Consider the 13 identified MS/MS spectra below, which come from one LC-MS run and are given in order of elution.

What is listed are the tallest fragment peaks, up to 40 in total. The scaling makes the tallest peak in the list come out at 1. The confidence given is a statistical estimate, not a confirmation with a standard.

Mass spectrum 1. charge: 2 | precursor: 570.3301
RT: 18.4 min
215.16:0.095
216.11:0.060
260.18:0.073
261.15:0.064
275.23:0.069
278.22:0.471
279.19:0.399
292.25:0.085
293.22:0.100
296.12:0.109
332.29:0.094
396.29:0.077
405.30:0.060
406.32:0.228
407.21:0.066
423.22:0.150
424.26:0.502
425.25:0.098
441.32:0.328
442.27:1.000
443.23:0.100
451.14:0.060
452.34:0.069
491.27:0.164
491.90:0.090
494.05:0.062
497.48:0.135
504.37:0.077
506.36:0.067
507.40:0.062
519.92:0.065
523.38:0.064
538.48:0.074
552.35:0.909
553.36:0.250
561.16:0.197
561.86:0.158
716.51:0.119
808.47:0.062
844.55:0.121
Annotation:
275.23  y2+
332.29  y3+
504.37  y5+
716.51  y7+
844.55  y8+
491.27  y9++
519.92  y10++
296.12  b3+
424.26  b4+
523.38  b5+
808.47  b8+
497.48  b10++
278.22  b3-H2O+
406.32  b4-H2O+
506.36  b5-NH3+
396.29  a4+
425.25  b4+ 13C
Interpretation: TGHKVLGDGKK (confidence 0.99)
Modified residues: none
Explained intensity: 36%
Residues the ladder does not order: G7-D8

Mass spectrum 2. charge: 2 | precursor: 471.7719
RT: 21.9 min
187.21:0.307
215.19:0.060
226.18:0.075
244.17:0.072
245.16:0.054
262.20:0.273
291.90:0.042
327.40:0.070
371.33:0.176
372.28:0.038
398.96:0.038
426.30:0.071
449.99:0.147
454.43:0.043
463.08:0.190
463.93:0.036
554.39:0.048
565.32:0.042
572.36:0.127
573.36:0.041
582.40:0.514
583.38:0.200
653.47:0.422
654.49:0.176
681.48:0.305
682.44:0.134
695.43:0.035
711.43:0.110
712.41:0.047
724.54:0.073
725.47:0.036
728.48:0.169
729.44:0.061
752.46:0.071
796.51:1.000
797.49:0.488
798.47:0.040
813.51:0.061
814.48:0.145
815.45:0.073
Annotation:
262.20  y2+
572.36  y5+
728.48  y6+
215.19  b2+
371.33  b3+
582.40  b5+
681.48  b6+
796.51  b7+
244.17  y2-H2O+
711.43  y6-NH3+
565.32  b5-NH3+
187.21  a2+
463.08  precursor-H2O++
372.28  b3+ 13C
573.36  y5+ 13C
583.38  b5+ 13C
682.44  b6+ 13C
712.41  y6-NH3+ 13C
729.44  y6+ 13C
797.49  b7+ 13C
Interpretation: TIRPNVDK (confidence 0.99)
Modified residues: none
Explained intensity: 71%
Residues the ladder does not order: T1-I2, P4-N5

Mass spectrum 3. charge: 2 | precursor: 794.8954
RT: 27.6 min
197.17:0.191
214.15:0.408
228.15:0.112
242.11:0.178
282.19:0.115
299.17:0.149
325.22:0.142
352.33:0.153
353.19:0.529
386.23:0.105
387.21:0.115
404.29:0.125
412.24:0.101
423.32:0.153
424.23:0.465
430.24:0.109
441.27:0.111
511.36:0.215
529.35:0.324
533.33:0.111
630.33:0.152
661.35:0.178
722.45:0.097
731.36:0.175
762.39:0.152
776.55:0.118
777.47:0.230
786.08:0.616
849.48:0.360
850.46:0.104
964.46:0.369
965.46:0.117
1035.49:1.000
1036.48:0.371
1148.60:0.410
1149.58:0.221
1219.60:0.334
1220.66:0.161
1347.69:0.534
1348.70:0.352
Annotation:
404.29  y3+
533.33  y4+
661.35  y6+
762.39  y7+
849.48  y8+
964.46  y9+
1035.49  y10+
1148.60  y11+
1219.60  y12+
1347.69  y14+
731.36  y15++
242.11  b2+
299.17  b3+
441.27  b5+
386.23  y3-H2O+
387.21  y3-NH3+
282.19  b3-NH3+
352.33  b4-H2O+
353.19  b4-NH3+
423.32  b5-H2O+
424.23  b5-NH3+
722.45  b8-H2O+
214.15  a2+
786.08  precursor-H2O++
850.46  y8+ 13C
965.46  y9+ 13C
1036.48  y10+ 13C
1149.58  y11+ 13C
1220.66  y12+ 13C
1348.70  y14+ 13C
Interpretation: QIGAAIADSTGAEQEK (confidence 0.99)
Modified residues: none
Explained intensity: 83%
Residues the ladder does not order: G11-A12, Q14-K16

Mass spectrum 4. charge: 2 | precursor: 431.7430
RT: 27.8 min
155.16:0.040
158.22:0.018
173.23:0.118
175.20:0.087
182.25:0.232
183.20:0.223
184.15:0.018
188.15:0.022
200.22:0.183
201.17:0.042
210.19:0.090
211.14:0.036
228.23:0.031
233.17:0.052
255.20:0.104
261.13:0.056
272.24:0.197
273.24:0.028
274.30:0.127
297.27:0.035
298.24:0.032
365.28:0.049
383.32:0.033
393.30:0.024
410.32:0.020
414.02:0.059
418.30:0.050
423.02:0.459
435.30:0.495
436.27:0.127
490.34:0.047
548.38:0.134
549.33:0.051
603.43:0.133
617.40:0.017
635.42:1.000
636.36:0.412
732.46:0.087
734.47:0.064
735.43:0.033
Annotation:
175.20  y1+
272.24  y2+
435.30  y3+
548.38  y4+
635.42  y5+
734.47  y6+
228.23  b2+
158.22  y1-NH3+
255.20  y2-NH3+
418.30  y3-NH3+
617.40  y5-H2O+
210.19  b2-H2O+
297.27  b3-H2O+
410.32  b4-H2O+
200.22  a2+
423.02  precursor-H2O++
436.27  y3+ 13C
549.33  y4+ 13C
636.36  y5+ 13C
735.43  y6+ 13C
Interpretation: QVSIYPR (confidence 0.99)
Modified residues: none
Explained intensity: 71%
Residues the ladder does not order: none

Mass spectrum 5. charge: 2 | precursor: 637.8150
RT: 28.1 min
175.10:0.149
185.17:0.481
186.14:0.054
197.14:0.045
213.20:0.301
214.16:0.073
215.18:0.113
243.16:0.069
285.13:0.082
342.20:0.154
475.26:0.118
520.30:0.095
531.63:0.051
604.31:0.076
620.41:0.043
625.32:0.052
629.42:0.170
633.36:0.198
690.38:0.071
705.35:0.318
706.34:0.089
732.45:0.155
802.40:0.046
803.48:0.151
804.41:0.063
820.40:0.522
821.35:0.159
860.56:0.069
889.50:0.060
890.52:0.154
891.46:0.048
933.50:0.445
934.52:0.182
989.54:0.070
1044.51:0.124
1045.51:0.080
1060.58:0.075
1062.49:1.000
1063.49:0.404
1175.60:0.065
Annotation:
175.10  y1+
475.26  y4+
604.31  y5+
705.35  y6+
820.40  y7+
933.50  y8+
1062.49  y9+
531.63  y9++
1175.60  y10+
213.20  b2+
342.20  b3+
802.40  y7-H2O+
1044.51  y9-H2O+
185.17  a2+
706.34  y6+ 13C
821.35  y7+ 13C
934.52  y8+ 13C
1063.49  y9+ 13C
Interpretation: VIEIDTENADR (confidence 0.99)
Modified residues: none
Explained intensity: 70%
Residues the ladder does not order: N8-D10

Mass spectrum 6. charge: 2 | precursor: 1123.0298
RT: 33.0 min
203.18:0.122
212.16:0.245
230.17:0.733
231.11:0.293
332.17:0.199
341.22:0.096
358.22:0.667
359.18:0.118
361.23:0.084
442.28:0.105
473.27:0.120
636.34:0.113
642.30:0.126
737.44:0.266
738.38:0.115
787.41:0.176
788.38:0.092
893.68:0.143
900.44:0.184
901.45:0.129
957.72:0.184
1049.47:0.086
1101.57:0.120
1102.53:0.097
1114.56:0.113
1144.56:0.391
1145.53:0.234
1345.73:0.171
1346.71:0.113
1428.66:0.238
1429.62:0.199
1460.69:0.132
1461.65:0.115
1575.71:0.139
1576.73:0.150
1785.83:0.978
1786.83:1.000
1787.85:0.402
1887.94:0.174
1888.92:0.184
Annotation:
358.22  y3+
473.27  y4+
636.34  y5+
737.44  y6+
1144.56  y9+
1460.69  y12+
1575.71  y13+
1785.83  y15+
893.68  y15++
957.72  y16++
231.11  b2+
332.17  b3+
1101.57  b10+
1887.94  b16+
341.22  y3-NH3+
442.28  b4-H2O+
203.18  a2+
900.44  y7+ or b8+
1345.73  b12+ or y11+
359.18  y3+ 13C
738.38  y6+ 13C
1102.53  b10+ 13C
1145.53  y9+ 13C
1461.65  y12+ 13C
1576.73  y13+ 13C
1786.83  y15+ 13C
1888.92  b16+ 13C
Interpretation: VMTKPIDDSNPFYTYDPNK (confidence 0.99)
Modified residues: none
Explained intensity: 71%
Residues the ladder does not order: V1-M2, P5-I6, D8-N10, P11-Y13, P17-K19

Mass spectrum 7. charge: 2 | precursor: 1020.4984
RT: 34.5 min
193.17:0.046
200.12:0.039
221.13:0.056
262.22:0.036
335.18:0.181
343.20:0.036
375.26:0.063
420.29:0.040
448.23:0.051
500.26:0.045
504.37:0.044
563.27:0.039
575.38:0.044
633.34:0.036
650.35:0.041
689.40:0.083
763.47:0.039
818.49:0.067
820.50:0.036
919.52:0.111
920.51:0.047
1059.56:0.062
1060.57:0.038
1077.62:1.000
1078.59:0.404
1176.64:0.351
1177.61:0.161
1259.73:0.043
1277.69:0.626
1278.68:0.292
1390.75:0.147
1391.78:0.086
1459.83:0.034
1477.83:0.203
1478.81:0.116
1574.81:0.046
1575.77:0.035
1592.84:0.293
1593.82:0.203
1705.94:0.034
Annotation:
262.22  y2+
375.26  y3+
504.37  y4+
575.38  y5+
689.40  y6+
818.49  y7+
919.52  y8+
1077.62  y10+
1176.64  y11+
1277.69  y12+
1390.75  y13+
1477.83  y14+
1592.84  y15+
1705.94  y16+
221.13  b2+
335.18  b3+
448.23  b4+
563.27  b5+
650.35  b6+
763.47  b7+
1059.56  y10-H2O+
1259.73  y12-H2O+
1459.83  y14-H2O+
1574.81  y15-H2O+
633.34  b6-NH3+
193.17  a2+
420.29  a4+
920.51  y8+ 13C
1078.59  y10+ 13C
1177.61  y11+ 13C
1278.68  y12+ 13C
1391.78  y13+ 13C
1478.81  y14+ 13C
1593.82  y15+ 13C
Interpretation: GYNIDSLTVGTTENAELSR (confidence 0.99)
Modified residues: none
Explained intensity: 96%
Residues the ladder does not order: G1-Y2, G10-T11, S18-R19

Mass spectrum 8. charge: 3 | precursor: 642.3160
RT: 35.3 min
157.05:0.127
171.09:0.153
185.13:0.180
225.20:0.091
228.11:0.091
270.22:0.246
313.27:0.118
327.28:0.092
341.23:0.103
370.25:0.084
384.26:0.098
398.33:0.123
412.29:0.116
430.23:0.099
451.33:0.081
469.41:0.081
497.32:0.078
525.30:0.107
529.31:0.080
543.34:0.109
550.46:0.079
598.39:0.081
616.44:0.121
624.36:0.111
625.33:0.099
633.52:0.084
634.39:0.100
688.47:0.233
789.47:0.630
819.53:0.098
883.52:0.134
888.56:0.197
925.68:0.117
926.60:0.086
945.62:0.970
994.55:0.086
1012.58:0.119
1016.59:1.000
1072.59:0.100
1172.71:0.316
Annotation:
451.33  y3+
550.46  y4+
883.52  y7+
1012.58  y8+
185.13  b2+
688.47  b13++
819.53  b15++
270.22  y2-H2O+
994.55  y8-H2O+
497.32  b5-NH3+
157.05  a2+ or y1-H2O+
Interpretation: ALVETDGNIEDAM(+15.99)VYLR (confidence 0.90)
Modified residues: oxidation on M13
Explained intensity: 21%
Residues the ladder does not order: A1-L2, V3-I9, D11-M13, L16-R17

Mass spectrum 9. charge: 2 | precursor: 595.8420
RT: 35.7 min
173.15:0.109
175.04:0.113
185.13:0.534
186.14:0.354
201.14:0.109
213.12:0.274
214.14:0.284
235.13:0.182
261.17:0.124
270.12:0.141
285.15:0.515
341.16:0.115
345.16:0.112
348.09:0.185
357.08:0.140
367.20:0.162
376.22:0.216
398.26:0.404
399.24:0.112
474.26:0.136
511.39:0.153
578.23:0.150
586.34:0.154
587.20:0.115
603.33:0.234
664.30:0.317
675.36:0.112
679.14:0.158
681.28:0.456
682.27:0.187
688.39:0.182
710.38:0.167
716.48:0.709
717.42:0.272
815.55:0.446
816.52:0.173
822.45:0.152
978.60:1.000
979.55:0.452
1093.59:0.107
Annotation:
175.04  y1+
345.16  y3+
474.26  y4+
603.33  y5+
716.48  y6+
815.55  y7+
978.60  y8+
213.12  b2+
376.22  b3+
270.12  y2-H2O+
586.34  y5-NH3+
185.13  a2+
348.09  a3+
816.52  y7+ 13C
979.55  y8+ 13C
Interpretation: LVYVLEEGIR (confidence 0.99)
Modified residues: none
Explained intensity: 49%
Residues the ladder does not order: L1-V2, G8-I9

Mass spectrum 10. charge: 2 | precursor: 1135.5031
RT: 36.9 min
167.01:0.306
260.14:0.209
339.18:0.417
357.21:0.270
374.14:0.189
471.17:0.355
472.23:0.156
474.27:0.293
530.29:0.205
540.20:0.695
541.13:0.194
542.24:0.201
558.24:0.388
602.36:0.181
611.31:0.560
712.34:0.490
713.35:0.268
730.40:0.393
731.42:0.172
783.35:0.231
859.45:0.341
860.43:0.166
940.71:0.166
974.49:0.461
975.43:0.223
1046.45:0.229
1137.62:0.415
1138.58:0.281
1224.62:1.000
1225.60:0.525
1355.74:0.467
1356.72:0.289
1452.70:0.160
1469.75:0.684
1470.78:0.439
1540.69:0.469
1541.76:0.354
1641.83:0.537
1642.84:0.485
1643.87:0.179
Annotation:
260.14  y2+
474.27  y4+
602.36  y5+
730.40  y6+
859.45  y7+
974.49  y8+
1137.62  y9+
1224.62  y10+
1355.74  y11+
1469.75  y12+
1540.69  y13+
1641.83  y14+
374.14  b3+
471.17  b4+
558.24  b5+
1046.45  b10+
1452.70  y12-NH3+
357.21  b3-NH3+
540.20  b5-H2O+
611.31  b6-H2O+
712.34  b7-H2O+
783.35  b8-H2O+
530.29  a5+
731.42  y6+ 13C
860.43  y7+ 13C
975.43  y8+ 13C
1138.58  y9+ 13C
1225.60  y10+ 13C
1356.72  y11+ 13C
1470.78  y12+ 13C
1541.76  y13+ 13C
1642.84  y14+ 13C
Interpretation: (-17.03)-QFDPSATANMSYDEQQDVLK (confidence 0.99)
Modified residues: cyclisation to pyroglutamate on the N-terminus
Explained intensity: 87%
Residues the ladder does not order: Q1-D3, D17-V18, L19-K20

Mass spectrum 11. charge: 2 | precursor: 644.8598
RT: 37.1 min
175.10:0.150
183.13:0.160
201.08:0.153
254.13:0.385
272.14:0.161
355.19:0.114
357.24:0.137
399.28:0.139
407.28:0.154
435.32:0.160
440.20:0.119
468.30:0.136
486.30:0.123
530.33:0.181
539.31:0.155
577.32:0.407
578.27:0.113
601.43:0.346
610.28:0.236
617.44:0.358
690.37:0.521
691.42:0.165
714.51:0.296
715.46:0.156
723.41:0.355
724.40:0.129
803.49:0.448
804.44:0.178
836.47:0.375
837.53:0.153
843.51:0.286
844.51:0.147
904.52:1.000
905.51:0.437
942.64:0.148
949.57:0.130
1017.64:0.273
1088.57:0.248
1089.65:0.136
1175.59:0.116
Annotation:
175.10  y1+
577.32  y5+
690.37  y6+
803.49  y7+
904.52  y8+
1017.64  y9+
1088.57  y10+
1175.59  y11+
201.08  b2+
486.30  b5+
183.13  b2-H2O+
254.13  b3-H2O+
468.30  b5-H2O+
357.24  a4+
272.14  b3+ or y2-H2O+
578.27  y5+ 13C
691.42  y6+ 13C
804.44  y7+ 13C
905.51  y8+ 13C
1089.65  y10+ 13C
Interpretation: LSAITLISEADR (confidence 0.99)
Modified residues: none
Explained intensity: 57%
Residues the ladder does not order: S8-D11

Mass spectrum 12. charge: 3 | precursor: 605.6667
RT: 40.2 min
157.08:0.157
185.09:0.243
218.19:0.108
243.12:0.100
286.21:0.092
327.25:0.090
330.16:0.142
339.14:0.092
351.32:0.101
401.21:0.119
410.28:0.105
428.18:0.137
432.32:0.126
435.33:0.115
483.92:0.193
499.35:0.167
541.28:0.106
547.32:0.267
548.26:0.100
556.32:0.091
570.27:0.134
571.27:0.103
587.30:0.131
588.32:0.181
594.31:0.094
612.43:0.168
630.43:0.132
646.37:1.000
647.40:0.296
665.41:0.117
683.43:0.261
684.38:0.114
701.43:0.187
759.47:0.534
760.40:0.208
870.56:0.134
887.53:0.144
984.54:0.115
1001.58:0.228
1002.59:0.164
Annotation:
218.19  y2+
432.32  y4+
547.32  y5+
646.37  y6+
759.47  y7+
887.53  y8+
1001.58  y9+
185.09  b2+
286.21  b3+
630.43  b7+
701.43  b8+
984.54  y9-NH3+
541.28  b6-H2O+
612.43  b7-H2O+
157.08  a2+
683.43  b8-H2O+ or b14-H2O++
548.26  y5+ 13C
647.40  y6+ 13C
760.40  y7+ 13C
1002.59  y9+ 13C
Interpretation: IATTTAAALNQIVDDVAK (confidence 0.99)
Modified residues: none
Explained intensity: 65%
Residues the ladder does not order: I1-A2, T4-A7, D15-V16, A17-K18

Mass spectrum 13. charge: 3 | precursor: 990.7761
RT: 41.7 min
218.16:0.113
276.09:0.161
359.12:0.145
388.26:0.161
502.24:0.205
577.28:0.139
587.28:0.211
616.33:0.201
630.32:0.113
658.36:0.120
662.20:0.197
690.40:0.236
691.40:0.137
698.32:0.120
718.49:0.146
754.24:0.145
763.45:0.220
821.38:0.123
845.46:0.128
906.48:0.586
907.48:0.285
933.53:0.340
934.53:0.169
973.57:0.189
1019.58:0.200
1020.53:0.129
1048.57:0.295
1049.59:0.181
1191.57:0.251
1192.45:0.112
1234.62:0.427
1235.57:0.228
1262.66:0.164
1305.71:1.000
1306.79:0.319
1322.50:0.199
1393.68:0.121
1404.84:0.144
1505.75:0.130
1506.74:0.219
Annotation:
218.16  y2+
388.26  y4+
690.40  y7+
906.48  y9+
1019.58  y10+
1262.66  y12+
1393.68  y13+
587.28  b6+
1191.57  b11+
1322.50  b12+
718.49  b13++
1506.74  b14+
754.24  b14++
698.32  b7-H2O+
691.40  y7+ 13C
907.48  y9+ 13C
1020.53  y10+ 13C
1192.45  b11+ 13C
Interpretation: EAQSGNEQMSEMLAAMDQISESSQGIAK (confidence 0.90)
Modified residues: none
Explained intensity: 41%
Residues the ladder does not order: E1-N6, E7-E11, D17-Q18, S20-E21, S22-Q24, G25-I26, A27-K28

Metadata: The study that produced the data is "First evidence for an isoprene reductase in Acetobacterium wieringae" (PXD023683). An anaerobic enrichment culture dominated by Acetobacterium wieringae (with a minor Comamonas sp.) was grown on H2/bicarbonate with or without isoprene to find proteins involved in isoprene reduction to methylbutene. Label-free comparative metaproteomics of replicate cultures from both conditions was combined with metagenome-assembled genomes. The sample: organism: enrichment culture (Acetobacterium wieringae and Comamonas sp.); material: cells; medium: H2/bicarbonate minimal medium; treatment: no isoprene; time: 10 days. The protease here was trypsin. Spectra from Orbitrap Fusion Lumos, fragmentation method HCD. Fragments were measured at unit resolution, so match them within 0.5 m/z.